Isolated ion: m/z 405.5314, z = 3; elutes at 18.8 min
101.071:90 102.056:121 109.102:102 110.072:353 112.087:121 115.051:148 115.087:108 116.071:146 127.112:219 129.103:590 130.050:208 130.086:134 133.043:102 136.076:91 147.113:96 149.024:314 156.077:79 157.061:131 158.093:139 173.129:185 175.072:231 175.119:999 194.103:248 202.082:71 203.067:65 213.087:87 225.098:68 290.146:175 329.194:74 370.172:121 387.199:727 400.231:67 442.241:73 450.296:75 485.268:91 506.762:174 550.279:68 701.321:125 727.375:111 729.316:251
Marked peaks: 175.119: y1, 290.146: y2, 387.199: y3, 194.103: y3^2, 727.375: y7, 442.241: y8^2, 506.762: y9^2, 550.279: y10^2, 203.067: b2, 729.316: b7, 158.093: y1-NH3, 370.172: y3-NH3, 175.072: a2, 701.321: a7, 213.087: int. PD, 102.056: E immonium, 112.087: R-NH3 immonium
Suggested sequence: DSERPSGVPDR, probability 75%

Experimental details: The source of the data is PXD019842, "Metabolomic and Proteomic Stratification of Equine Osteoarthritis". The origin of the sample is Equus caballus. The sample: material: synovial fluid; extract: native (no depletion). Digestion protease: trypsin. Run on Q Exactive.